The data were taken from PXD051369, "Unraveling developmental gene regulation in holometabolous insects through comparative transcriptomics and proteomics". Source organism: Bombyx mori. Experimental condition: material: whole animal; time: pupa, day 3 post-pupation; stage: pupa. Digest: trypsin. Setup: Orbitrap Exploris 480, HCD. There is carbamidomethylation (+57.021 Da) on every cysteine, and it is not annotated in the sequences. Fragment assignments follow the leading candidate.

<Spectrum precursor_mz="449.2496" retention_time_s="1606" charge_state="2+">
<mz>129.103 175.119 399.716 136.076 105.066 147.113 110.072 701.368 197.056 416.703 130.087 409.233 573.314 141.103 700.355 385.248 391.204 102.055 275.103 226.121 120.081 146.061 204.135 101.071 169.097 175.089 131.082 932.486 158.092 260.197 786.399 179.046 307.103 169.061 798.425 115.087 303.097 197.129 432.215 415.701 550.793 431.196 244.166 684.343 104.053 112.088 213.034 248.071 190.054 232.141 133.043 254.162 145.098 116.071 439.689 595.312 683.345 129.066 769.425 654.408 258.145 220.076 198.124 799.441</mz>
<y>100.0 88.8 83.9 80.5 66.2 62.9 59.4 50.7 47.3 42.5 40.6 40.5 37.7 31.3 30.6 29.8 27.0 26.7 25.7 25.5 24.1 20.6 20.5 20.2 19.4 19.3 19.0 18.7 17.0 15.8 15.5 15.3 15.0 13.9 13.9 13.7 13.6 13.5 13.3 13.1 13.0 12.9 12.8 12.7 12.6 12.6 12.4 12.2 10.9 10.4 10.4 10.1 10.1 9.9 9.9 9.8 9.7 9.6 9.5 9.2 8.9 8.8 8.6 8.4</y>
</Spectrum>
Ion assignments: 175.119 is y1 | 232.141 is y2 | 573.314 is y5 | 701.368 is y6 | 798.425 is y7 | 399.716 is y7²⁺ | 197.129 is b2 | 158.092 is y1-NH3 | 684.343 is y6-NH3 | 391.204 is y7-NH3²⁺ | 101.071 is imm Q | 112.088 is imm R-NH3
Match: VPQNNIGR [highly likely, 95%]
Molecular formula: C37H64N14O12; Share of listed intensity explained: 24%; Bond coverage: 5 of 7; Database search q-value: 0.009; Order not shown by the fragments: N4-I6